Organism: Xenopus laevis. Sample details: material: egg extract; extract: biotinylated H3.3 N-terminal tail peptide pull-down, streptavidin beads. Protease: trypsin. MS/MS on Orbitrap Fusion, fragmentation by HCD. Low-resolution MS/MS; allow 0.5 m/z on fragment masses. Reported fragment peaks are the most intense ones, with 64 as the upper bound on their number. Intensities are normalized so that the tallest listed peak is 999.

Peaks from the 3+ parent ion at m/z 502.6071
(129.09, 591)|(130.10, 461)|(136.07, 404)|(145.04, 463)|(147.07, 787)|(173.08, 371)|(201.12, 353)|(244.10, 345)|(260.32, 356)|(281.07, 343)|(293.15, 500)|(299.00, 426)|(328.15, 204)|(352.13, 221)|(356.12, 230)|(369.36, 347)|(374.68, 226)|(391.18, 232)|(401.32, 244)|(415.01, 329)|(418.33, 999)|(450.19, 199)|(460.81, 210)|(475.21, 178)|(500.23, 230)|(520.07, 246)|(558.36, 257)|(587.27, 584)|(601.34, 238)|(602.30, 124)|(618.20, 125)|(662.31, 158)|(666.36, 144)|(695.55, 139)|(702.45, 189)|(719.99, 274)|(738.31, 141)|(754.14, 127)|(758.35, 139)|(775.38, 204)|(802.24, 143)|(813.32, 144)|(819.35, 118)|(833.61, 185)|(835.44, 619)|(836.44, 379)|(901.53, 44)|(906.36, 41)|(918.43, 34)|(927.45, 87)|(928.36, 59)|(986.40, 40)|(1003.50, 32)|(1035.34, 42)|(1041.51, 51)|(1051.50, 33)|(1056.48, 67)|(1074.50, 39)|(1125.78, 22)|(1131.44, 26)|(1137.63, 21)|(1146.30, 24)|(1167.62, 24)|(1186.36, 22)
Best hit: ENLNSIPHQLAAAK (confidence 98%)
Modifications: none
Precursor mass error: -0.2 ppm
Matched intensity: 37%
Backbone bonds with an ion: 7 of 13
Source protein: N(Alpha)-acetyltransferase 15, NatA auxiliary subunit S homeolog (naa15.S, A8WH35)
Protein positions: 756-769
Measured neutral mass: 1504.799 Da
Assignments:
129.09: y(1)-H2O
145.04: y(3)++
147.07: y(1)
201.12: y(2)-NH3
244.10: b(2)
418.33: y(8)++
475.21: y(9)++
558.36: b(5)
601.34: y(6)
602.30: y(6) isotope
738.31: y(7)
835.44: y(8)
836.44: y(8) isotope